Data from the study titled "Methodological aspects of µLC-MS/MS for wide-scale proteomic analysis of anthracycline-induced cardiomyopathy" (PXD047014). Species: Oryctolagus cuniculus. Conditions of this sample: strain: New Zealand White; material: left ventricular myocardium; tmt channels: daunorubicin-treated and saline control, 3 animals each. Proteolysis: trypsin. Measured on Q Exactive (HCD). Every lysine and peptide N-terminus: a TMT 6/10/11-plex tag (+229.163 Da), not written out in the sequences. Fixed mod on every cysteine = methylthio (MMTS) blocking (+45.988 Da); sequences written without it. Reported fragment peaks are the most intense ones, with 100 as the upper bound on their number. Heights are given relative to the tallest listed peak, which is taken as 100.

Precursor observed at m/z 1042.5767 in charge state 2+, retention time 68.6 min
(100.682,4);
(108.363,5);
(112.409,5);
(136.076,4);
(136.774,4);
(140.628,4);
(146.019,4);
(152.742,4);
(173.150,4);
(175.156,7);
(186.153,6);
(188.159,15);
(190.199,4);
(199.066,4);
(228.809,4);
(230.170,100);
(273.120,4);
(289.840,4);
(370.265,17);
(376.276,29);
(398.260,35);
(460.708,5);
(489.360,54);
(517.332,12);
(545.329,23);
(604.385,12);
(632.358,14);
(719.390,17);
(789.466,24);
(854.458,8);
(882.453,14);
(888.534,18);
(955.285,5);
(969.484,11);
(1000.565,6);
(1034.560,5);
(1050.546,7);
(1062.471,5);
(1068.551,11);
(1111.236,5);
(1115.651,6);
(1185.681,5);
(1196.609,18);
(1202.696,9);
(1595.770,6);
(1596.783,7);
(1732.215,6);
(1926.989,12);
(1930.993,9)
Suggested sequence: PAFSSYSVQVGQDLK, confident, 99%
Calculated mass: 2083.1356 Da
Error: +1.6 ppm
Share of listed intensity explained: 76%
Bonds covered: 12 of 14
Labelled peaks:
m/z 136.08: imm(Y)
m/z 230.17: tag ion
m/z 370.27: a2
m/z 376.28: y1
m/z 398.26: b2
m/z 489.36: y2
m/z 517.33: a3
m/z 545.33: b3
m/z 604.39: y3
m/z 632.36: b4
m/z 719.39: b5
m/z 789.47: y5
m/z 854.46: a6
m/z 882.45: b6
m/z 888.53: y6
m/z 969.48: b7
m/z 1050.55: b8-18
m/z 1068.55: b8
m/z 1115.65: y8
m/z 1196.61: b9
m/z 1202.70: y9
m/z 1595.77: b13
m/z 1596.78: b13 isotope